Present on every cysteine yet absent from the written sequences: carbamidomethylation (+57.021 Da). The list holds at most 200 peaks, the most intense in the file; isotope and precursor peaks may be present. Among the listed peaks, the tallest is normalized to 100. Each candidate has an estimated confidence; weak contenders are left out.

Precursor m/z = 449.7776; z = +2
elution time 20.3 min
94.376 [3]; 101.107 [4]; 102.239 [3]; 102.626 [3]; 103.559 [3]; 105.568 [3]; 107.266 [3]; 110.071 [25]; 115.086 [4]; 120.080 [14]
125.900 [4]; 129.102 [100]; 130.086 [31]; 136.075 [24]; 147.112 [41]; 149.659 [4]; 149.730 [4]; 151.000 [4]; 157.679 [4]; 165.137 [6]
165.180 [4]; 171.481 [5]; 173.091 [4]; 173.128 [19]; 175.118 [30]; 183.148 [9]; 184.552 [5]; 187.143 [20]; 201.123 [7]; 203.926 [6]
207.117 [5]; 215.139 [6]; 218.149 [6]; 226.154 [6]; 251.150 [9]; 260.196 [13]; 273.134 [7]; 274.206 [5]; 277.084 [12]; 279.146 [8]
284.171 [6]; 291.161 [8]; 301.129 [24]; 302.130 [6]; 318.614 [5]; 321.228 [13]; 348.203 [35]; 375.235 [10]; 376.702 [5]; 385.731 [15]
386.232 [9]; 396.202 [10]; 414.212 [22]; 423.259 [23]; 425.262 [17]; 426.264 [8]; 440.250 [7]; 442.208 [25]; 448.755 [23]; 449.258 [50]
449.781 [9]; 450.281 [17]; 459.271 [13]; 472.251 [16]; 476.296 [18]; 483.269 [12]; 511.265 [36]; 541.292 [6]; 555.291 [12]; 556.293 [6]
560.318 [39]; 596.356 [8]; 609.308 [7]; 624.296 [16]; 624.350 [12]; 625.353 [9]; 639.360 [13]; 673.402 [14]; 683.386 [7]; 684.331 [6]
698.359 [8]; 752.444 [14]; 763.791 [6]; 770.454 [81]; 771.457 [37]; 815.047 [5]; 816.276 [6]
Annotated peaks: y1-H2O at 129.102 | y6 at 770.454 | y1 at 147.112 | y4 at 560.318 | y6 iso1 at 771.457 | int. PIHY at 511.265 | int. PIH at 348.203 | y1-NH3 at 130.086 | Imm-H at 110.071 | Imm-Y at 136.075 | y3 at 423.259 | int. IHY at 414.212 | b4 at 476.296 | y6++ at 385.731 | y5 at 673.402 | b6 at 752.444 | b3-H2O at 321.228 | y2 at 260.196 | b4-NH3 at 459.271 | b5 at 639.360 | int. PIHYL at 624.350 | y6++ iso1 at 386.232 | p++ at 449.781 | int. PIHYL iso1 at 625.353 | b2 at 226.154 | a1 at 101.107
Matches:
#1 KPIHYLK (prob. 99%)
Chemical formula: C44H71N11O9
Monoisotopic mass: 897.5436 Da
Precursor error: -3.3 ppm
Explained intensity: 53%
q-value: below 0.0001
Taxon: Flavobacterium johnsoniae
Observed mass: 897.541 Da
Order taken from the database: none

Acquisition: Species of origin: Flavobacterium johnsoniae UW101. Conditions of this sample: strain: UW101; extract: SDS-PAGE gel bands, trypsin digest. Cleavage enzyme: trypsin. Acquisition instrument: Orbitrap Fusion Lumos.